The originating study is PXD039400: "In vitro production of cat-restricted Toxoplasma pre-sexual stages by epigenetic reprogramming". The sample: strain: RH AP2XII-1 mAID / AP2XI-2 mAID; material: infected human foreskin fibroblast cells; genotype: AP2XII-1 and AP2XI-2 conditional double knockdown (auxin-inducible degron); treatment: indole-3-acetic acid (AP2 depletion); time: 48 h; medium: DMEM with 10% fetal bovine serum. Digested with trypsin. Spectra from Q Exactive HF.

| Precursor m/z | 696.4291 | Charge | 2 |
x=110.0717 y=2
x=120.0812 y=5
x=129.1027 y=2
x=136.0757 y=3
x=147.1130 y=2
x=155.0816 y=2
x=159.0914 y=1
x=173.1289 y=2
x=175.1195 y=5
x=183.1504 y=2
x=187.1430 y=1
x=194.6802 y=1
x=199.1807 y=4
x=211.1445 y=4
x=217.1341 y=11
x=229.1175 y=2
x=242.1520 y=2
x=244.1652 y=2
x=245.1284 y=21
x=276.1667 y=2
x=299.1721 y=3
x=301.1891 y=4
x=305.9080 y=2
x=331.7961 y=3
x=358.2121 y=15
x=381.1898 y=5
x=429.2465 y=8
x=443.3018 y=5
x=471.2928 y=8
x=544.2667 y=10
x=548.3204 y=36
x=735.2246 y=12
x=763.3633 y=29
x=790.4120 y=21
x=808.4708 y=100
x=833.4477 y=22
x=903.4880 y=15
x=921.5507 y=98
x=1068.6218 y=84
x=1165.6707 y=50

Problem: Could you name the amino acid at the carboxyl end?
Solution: Arginine [R].

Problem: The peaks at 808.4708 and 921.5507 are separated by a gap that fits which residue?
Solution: A residue mass of 113.0841, that of leucine or isoleucine (L/I), matches the observed gap of 113.0799.

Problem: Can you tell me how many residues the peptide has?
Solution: It has 11 residues.

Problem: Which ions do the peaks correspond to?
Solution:
175.1195 y1 +R
548.3204 y4 +PLY
808.4708 y6 +LF
921.5507 y7 +L
1068.6218 y8 +F
1165.6707 y9 +P
471.2928 b4
199.1807 a2
443.3018 a4
183.1504 int LP-CO
211.1445 int LP
217.1341 int PF-CO
245.1284 int PF
358.2121 int LPF
120.0812 imm. F
136.0757 imm. Y

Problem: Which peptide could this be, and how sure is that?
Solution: LLPFLLFPLYR
Match confidence: very strong, 99%

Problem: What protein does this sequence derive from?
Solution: TTI1 C-terminal TPR domain-containing protein (BN1205_022300, V5BL43, Toxoplasma gondii), residues 1753 to 1763.

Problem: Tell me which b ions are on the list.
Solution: b4.

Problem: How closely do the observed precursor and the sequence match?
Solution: m/z calculated: 696.4261. Resulting error: +4.3 ppm.